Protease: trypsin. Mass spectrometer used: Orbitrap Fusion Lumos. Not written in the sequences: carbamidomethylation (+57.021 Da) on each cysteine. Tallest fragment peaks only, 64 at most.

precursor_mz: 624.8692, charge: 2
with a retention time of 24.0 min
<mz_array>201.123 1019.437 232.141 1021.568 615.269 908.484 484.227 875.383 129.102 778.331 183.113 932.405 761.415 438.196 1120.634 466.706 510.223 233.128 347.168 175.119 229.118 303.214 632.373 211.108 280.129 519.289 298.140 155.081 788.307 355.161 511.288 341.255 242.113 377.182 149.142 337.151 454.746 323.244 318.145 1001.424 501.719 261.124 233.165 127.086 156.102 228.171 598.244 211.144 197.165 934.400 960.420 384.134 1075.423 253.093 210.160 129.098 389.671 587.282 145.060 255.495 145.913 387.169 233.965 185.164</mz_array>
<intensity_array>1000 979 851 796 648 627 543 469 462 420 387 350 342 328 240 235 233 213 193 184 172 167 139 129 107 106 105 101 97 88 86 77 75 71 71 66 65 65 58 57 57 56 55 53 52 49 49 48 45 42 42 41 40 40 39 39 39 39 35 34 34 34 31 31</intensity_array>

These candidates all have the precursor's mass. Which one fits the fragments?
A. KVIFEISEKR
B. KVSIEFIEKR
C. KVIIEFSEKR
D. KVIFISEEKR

KVIFEISEKR, option A.

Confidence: 99%
Interpreted peaks:
mz,ion
1021.568,y8
908.484,y7
761.415,y6
1120.634,y9
175.119,y1
303.214,y2
632.373,y5
519.289,y4
511.288,y8^2+
341.255,b3
454.746,y7^2+
323.244,b3-H2O
228.171,b2
211.144,b2-NH3
210.160,b2-H2O